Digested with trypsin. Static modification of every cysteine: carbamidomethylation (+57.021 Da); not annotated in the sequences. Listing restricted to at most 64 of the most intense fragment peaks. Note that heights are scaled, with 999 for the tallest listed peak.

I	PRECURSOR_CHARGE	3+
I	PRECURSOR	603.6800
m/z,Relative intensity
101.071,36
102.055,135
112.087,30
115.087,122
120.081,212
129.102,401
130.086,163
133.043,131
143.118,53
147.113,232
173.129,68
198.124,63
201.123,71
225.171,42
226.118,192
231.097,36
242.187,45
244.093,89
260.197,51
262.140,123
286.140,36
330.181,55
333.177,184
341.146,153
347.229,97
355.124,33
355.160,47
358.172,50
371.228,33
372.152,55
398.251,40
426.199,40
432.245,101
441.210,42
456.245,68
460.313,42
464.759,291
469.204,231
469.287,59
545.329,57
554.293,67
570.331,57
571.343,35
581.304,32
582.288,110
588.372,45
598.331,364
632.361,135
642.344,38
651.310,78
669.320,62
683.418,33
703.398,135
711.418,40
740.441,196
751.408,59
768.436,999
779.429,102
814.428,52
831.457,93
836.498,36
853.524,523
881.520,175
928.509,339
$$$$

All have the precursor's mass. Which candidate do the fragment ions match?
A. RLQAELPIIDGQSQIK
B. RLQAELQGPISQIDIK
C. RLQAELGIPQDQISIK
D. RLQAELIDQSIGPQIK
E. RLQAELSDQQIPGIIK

C, peptide RLQAELGIPQDQISIK. Ion types: b and y; matched: 6 for A, 7 for B, 15 for C, 6 for D and 6 for E.

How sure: 0.99
Assigned peaks:
ion	m/z
y1	147.113
y2	260.197
y3	347.229
y4	460.313
y5	588.372
y6	703.398
y7	831.457
y8	928.509
y8(2+)	464.759
b3	398.251
b4	469.287
b5	598.331
b6	711.418
b7	768.436
b8	881.520
y1-H2O	129.102
y1-NH3	130.086
y2-H2O	242.187
y5-NH3	571.343
y7-NH3	814.428
y8-NH3(2+)	456.245
b5-NH3	581.304
b7-NH3	751.408
a6	683.418
a7	740.441
a8	853.524
int IS-CO	173.129
int PQ-CO	198.124
int IS	201.123
int PQ	226.118
int QD	244.093
int PQD	341.146
int QDQ	372.152
int PQDQ	469.204
int PQDQI	582.288
int PQDQIS	669.320
immonium Q	101.071
immonium E	102.055
immonium R-NH3	112.087